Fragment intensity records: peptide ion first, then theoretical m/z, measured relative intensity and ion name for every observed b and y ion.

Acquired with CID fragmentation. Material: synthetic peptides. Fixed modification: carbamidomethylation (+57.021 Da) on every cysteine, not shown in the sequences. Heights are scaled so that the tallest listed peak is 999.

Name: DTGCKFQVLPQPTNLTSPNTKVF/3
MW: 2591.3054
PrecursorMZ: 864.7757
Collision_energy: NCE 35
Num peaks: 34
468.716 30 b(8) 2+
503.782 20 y(9) 2+
525.258 70 b(9) 2+
573.784 10 b(10) 2+
637.814 80 b(11) 2+
659.854 130 y(12) 2+
686.340 10 b(12) 2+
705.393 110 y(6)
709.297 20 b(6)
736.864 10 b(13) 2+
772.409 999 y(14) 2+
792.425 100 y(7)
793.885 70 b(14) 2+
828.951 380 y(15) 2+
837.356 40 b(7)
850.427 70 b(15) 2+
878.486 20 y(16) 2+
893.473 60 y(8)
900.951 110 b(16) 2+
936.424 310 b(8)
942.515 20 y(17) 2+
944.467 130 b(17) 2+
1006.557 20 y(9)
1016.049 20 y(18) 2+
1049.508 609 b(9)
1050.015 340 b(19) 2+
1100.539 90 b(20) 2+
1120.600 20 y(10)
1164.586 220 b(21) 2+
1188.623 20 y(21) 2+
1214.120 240 b(22) 2+
1274.620 90 b(11)
1318.700 90 y(12)
1543.812 70 y(14)

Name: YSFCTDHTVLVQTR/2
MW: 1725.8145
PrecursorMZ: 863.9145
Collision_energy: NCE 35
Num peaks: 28
276.167 48 y(2)
398.171 48 b(3)
404.225 500 y(3)
456.171 24 b(7) 2+
477.280 48 y(8) 2+
503.294 500 y(4)
556.229 24 b(9) 2+
558.202 48 b(4)
585.317 24 y(10) 2+
616.378 999 y(5)
665.333 428 y(11) 2+
715.446 666 y(6)
738.867 809 y(12) 2+
774.276 238 b(6)
776.859 48 b(13) 2+
782.383 333 y(13) 2+
816.494 785 y(7)
911.335 309 b(7)
953.553 809 y(8)
1012.383 214 b(8)
1068.580 476 y(9)
1111.451 380 b(9)
1169.627 476 y(10)
1224.535 380 b(10)
1323.604 428 b(11)
1329.658 95 y(11)
1451.662 95 b(12)
1552.710 24 b(13)

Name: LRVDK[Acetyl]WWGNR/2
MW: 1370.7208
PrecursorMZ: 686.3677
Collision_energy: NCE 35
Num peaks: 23
270.192 60 b(2)
289.162 10 y(2)
327.700 20 b(5) 2+
346.183 50 y(3)
369.261 20 b(3)
444.727 20 y(6) 2+
484.288 779 b(4)
502.241 60 y(7) 2+
513.780 20 b(7) 2+
532.263 120 y(4)
542.290 20 b(8) 2+
551.775 20 y(8) 2+
599.312 20 b(9) 2+
629.826 50 y(9) 2+
654.393 230 b(5)
718.342 140 y(5)
840.473 140 b(6)
888.448 999 y(6)
1003.474 90 y(7)
1026.552 140 b(7)
1083.573 50 b(8)
1102.543 180 y(8)
1197.616 120 b(9)

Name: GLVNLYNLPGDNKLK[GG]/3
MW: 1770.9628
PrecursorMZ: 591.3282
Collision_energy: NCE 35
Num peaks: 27
171.113 30 b(2)
261.156 60 y(1)
270.181 90 b(3)
308.692 20 y(4) 2+
366.206 20 y(5) 2+
374.240 40 y(2)
384.224 40 b(4)
394.717 10 y(6) 2+
443.243 999 y(7) 2+
497.308 240 b(5)
499.785 180 y(8) 2+
502.335 50 y(3)
556.807 310 y(9) 2+
616.378 60 y(4)
638.338 609 y(10) 2+
660.372 60 b(6)
694.880 160 y(11) 2+
699.872 60 b(13) 2+
731.405 30 y(5)
751.902 549 y(12) 2+
756.414 140 b(14) 2+
774.414 90 b(7)
788.426 80 y(6)
801.436 709 y(13) 2+
857.978 20 y(14) 2+
885.479 230 y(7)
887.499 140 b(8)

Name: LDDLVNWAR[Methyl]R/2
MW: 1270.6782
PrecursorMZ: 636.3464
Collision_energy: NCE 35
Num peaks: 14
229.118 20 b(2)
344.145 80 b(3)
345.236 10 y(2)
358.701 20 y(5) 2+
408.235 20 y(6) 2+
416.273 10 y(3)
457.229 30 b(4)
464.777 759 y(7) 2+
522.291 999 y(8) 2+
556.298 20 b(5)
579.804 40 y(9) 2+
602.352 20 y(4)
716.395 10 y(5)
1097.574 80 b(9)

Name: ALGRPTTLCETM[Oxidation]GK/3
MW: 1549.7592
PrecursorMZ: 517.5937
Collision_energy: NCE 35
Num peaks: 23
185.128 60 b(2)
349.203 20 b(7) 2+
371.149 140 y(6) 2+
398.251 10 b(4)
405.745 310 b(8) 2+
427.691 30 y(7) 2+
452.217 60 y(4)
478.215 10 y(8) 2+
485.761 210 b(9) 2+
495.304 30 b(5)
550.282 70 b(10) 2+
577.265 20 y(10) 2+
581.260 120 y(5)
600.806 30 b(11) 2+
655.316 10 y(11) 2+
674.323 70 b(12) 2+
683.826 999 y(12) 2+
697.399 60 b(7)
702.834 60 b(13) 2+
740.368 50 y(13) 2+
741.291 250 y(6)
810.483 80 b(8)
970.514 10 b(9)

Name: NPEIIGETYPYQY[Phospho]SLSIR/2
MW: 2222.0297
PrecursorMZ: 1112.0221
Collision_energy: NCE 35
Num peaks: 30
341.146 20 b(3)
375.235 20 y(3)
454.230 70 b(4)
488.319 20 y(4)
567.314 70 b(5)
575.351 40 y(5)
624.335 40 b(6)
735.837 30 y(11) 2+
753.378 70 b(7)
818.381 80 y(6)
828.869 30 y(13) 2+
854.425 100 b(8)
885.411 20 y(14) 2+
941.953 60 y(15) 2+
946.439 20 y(7)
1006.474 30 y(16) 2+
1017.489 130 b(9)
1055.001 100 y(17) 2+
1206.555 999 y(9)
1277.605 20 b(11)
1369.619 390 y(10)
1405.663 30 b(12)
1470.667 250 y(11)
1599.709 50 y(12)
1648.693 30 b(13)
1656.731 330 y(13)
1735.725 20 b(14)
1769.815 150 y(14)
1848.809 30 b(15)
1882.899 30 y(15)

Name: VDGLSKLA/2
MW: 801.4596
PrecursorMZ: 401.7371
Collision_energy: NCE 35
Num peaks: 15
203.139 60 y(2)
215.103 470 b(2)
272.124 80 b(3)
294.689 10 y(6) 2+
331.234 70 y(3)
352.203 20 y(7) 2+
357.213 200 b(7) 2+
385.208 300 b(4)
418.266 729 y(4)
472.240 20 b(5)
531.350 60 y(5)
588.372 999 y(6)
600.335 70 b(6)
703.398 190 y(7)
713.419 170 b(7)